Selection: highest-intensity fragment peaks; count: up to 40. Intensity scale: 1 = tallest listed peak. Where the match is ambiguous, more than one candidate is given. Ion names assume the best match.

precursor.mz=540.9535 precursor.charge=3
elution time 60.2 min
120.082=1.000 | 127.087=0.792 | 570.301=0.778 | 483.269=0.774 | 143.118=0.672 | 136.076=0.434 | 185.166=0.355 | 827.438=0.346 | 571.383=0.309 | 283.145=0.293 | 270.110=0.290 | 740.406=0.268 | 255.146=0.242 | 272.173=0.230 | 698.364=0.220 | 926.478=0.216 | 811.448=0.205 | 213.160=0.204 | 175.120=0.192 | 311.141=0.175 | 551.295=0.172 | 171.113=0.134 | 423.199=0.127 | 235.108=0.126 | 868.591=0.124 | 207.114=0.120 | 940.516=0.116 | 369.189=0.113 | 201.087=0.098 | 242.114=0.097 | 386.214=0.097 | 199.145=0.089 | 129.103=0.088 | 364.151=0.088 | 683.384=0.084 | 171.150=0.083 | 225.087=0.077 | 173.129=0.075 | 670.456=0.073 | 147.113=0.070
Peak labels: 175.120 y(1) | 272.173 y(2) | 386.214 y(3) | 483.269 y(4) | 570.301 y(5) | 683.384 y(6) | 740.406 y(7) | 827.438 y(8) | 940.516 y(9) | 171.113 b(2) | 255.146 y(2)-NH3 | 369.189 y(3)-NH3 | 143.118 a(2) | 201.087 internal AE | 207.114 internal YA-CO | 235.108 internal YA | 283.145 internal FY-CO | 311.141 internal FY | 364.151 internal YAE | 120.082 imm F | 136.076 imm Y
Candidate: GIFYAELSGISPNPR (confident)
PTMs: none; Formula: C74H113N19O22; Calculated mass: 1619.8308 Da; Error: +4.9 ppm; Matched intensity: 64%; Bonds covered: 10 of 14; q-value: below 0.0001; From protein: Alcohol dehydrogenase iron-type/glycerol dehydrogenase GldA domain-containing protein (HMPREF9195_02382, A0AA87TDX6); Observed mass: 1619.839 Da

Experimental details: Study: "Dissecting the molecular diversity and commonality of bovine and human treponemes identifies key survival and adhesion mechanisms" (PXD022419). Experimental condition: material: cell pellet. The proteins underwent trypsin digestion. Run on Q Exactive.